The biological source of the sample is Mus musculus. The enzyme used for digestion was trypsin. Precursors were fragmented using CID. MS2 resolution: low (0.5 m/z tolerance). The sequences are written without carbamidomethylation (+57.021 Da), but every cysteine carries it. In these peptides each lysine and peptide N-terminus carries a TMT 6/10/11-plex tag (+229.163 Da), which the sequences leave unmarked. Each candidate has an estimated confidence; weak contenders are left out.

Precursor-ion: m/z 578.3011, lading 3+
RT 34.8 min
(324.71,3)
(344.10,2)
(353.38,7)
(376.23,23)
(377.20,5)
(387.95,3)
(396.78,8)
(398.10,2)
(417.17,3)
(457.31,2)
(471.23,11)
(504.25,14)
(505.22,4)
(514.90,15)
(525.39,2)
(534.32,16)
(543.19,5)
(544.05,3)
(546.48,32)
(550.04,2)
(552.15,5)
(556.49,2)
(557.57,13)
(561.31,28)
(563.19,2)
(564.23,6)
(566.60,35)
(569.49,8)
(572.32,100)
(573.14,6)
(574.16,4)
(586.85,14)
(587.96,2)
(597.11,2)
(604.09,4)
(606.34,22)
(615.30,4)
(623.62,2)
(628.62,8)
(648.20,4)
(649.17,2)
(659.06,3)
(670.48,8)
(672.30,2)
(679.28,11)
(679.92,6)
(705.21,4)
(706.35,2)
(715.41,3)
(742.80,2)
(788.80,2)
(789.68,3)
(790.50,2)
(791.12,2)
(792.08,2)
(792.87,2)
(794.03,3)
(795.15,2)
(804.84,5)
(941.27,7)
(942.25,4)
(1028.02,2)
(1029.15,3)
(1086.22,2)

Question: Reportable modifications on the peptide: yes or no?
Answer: No modifications to list.

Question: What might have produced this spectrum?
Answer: YSQEGFSGSGQK [near certain, 99%]

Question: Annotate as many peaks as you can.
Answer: y4(2+) at 324.71, y1 at 376.23, y1 isotope at 377.20, y6(2+) at 396.78, b6(2+) at 471.23, y2 at 504.25, y2 isotope at 505.22, b7(2+) at 514.90, b8-H2O(2+) at 534.32, y3 at 561.31, precursor-H2O(3+) at 572.32, b9(2+) at 586.85, b10-H2O(2+) at 606.34, b10(2+) at 615.30, y4 at 648.20, y4 isotope at 649.17, b11(2+) at 679.28, b6 at 941.27, b6 isotope at 942.25

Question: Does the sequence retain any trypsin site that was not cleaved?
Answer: None present.

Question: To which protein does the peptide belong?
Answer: RNA-binding protein 12B-A (Rbm12b1, Q80YR9), residues 389 to 400 (not unique: other genes encoding it, 1).

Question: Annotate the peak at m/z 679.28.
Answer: What appears at m/z 679.28 is b11(2+), namely the first 11 residues (YSQEGFSGSGQ), charge 2+.

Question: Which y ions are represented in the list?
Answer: y1, y2, y3, y4 and y6.